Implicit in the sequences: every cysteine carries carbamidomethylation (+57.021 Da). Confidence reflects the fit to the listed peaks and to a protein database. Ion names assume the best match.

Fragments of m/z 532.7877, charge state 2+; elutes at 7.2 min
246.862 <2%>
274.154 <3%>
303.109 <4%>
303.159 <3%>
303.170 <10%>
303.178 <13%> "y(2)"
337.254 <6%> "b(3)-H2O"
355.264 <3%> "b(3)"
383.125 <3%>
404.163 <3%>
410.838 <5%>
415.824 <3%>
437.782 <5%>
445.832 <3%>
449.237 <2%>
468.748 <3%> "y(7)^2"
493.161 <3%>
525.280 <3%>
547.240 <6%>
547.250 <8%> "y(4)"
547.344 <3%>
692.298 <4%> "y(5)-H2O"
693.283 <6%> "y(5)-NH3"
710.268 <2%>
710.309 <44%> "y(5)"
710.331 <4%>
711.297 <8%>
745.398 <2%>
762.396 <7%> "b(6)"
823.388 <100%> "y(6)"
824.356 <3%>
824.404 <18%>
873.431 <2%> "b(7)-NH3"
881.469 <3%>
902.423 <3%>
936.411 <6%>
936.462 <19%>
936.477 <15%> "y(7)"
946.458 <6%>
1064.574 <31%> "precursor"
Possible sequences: {"KIIYEDQR": "almost certain"}

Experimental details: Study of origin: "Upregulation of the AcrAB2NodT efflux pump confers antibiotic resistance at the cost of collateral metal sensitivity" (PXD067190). The sample was obtained from Caulobacter vibrioides. Sample details: material: whole cells (total protein fraction). Protein cleavage by trypsin. Spectra were acquired on timsTOF Pro.